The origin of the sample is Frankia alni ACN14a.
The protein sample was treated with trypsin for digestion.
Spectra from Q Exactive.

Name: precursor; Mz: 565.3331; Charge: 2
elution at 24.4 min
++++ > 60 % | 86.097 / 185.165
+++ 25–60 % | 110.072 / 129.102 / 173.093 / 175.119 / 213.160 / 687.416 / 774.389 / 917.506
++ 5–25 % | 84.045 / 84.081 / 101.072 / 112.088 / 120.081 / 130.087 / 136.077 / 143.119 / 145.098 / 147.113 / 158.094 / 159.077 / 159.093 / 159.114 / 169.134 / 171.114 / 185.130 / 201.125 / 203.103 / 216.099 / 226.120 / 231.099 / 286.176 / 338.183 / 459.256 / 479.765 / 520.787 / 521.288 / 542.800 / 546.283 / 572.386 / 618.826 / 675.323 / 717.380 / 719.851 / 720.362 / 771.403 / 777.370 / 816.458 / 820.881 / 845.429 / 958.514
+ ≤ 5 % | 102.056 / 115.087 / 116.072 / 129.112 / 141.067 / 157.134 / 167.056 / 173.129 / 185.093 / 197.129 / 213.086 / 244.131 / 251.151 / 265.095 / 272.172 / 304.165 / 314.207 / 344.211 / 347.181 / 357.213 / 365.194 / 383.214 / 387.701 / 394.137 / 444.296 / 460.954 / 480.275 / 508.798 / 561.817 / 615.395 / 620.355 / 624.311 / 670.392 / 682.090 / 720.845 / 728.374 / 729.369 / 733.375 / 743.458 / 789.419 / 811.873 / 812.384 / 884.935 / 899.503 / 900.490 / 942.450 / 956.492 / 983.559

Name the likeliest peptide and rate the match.
1. LVTEDGRLVK (0.99)

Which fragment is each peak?
ion	m/z
imm E-H2O	84.045
imm K-NH3	84.081
imm L/I	86.097
imm E	102.056
imm R-NH3	112.088
y1-H2O	129.102
y1-NH3	130.087
y1	147.113
a2	185.165
b2	213.160
b3	314.207
y6++	344.211
y8++	459.256
y9++	508.798
y5	572.386
y6-NH3	670.392
y6	687.416
b7	771.403
y7	816.458
y8-H2O	899.503
y8-NH3	900.490
y8	917.506
b9	983.559